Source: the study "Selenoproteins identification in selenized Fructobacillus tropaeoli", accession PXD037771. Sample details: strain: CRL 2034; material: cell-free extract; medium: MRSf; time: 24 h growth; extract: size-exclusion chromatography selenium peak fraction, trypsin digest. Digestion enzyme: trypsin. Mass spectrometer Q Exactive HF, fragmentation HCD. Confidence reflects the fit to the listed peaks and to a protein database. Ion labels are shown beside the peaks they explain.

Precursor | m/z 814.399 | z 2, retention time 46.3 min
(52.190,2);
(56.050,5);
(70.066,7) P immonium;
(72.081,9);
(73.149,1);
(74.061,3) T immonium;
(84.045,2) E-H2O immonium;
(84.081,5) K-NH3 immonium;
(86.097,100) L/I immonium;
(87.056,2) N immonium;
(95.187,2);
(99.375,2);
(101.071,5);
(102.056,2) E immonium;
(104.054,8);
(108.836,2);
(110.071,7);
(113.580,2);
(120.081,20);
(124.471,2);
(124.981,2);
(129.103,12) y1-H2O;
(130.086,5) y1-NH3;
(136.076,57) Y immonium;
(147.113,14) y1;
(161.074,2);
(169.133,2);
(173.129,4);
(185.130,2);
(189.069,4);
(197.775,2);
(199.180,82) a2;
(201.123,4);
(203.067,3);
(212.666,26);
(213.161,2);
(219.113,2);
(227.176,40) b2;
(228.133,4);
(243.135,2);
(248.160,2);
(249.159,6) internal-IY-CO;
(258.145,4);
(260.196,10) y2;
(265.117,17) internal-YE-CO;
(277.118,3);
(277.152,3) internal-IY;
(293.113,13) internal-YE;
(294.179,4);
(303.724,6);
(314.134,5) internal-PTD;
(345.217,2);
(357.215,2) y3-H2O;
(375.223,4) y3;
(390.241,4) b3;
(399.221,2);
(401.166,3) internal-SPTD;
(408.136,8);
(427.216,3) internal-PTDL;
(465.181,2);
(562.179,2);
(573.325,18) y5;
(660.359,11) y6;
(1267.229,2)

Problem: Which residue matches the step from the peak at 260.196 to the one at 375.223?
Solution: Spacing 115.027 -> aspartate (D), residue mass 115.027.

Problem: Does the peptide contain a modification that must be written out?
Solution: Modifications to report: none.

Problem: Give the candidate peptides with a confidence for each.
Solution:
1. LIYEDGNYSPTDLK (0.99)